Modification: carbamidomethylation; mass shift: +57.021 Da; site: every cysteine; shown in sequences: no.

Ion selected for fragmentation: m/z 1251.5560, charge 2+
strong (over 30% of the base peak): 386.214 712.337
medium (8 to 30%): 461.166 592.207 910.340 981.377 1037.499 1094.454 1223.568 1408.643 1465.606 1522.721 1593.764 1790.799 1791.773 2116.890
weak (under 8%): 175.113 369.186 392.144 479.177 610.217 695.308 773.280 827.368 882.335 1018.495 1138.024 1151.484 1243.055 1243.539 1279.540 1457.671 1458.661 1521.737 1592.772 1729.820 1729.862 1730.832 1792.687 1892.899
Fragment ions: 386.214 is y3+, 712.337 is y6+, 827.368 is y7+, 1037.499 is y9+, 1223.568 is y11+, 1408.643 is y13+, 1521.737 is y14+, 1592.772 is y15+, 1729.820 is y16+, 1892.899 is y17+, 392.144 is b3+, 479.177 is b4+, 610.217 is b5+, 773.280 is b6+, 910.340 is b7+, 981.377 is b8+, 1094.454 is b9+, 1151.484 is b10+, 1279.540 is b11+, 1465.606 is b13+, 2116.890 is b19+, 369.186 is y3-NH3+, 695.308 is y6-NH3+, 461.166 is b4-H2O+, 592.207 is b5-H2O+, 1593.764 is y15+ iso1, 1730.832 is y16+ iso1
Proposed peptide: (ac)-ADYSMYHALGQGEPLDPNDPNR
Assignment confidence: 99%
Mods: acetylation on the N-terminus
Molecular formula: C107H156N30O38S
Error: +2.3 ppm
Share of listed intensity explained: 82%
Cleavages seen: 13 of 21
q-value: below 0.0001
Organism: Sordaria macrospora
Precursor neutral mass: 2501.097 Da
Residues the ladder does not order: A1-Y3, G12-E13, P14-L15, P17-D19, P20-R22

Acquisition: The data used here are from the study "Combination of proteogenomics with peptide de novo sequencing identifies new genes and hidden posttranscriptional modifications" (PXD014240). This sample is of Sordaria macrospora origin. Sample details: strain: R19027 (wild type); genotype: wild type; genome: PRJNA391581; material: mycelium; time: 7 days; medium: BMM liquid medium; method: trypsin digestion, pH 8. The digestion used trypsin.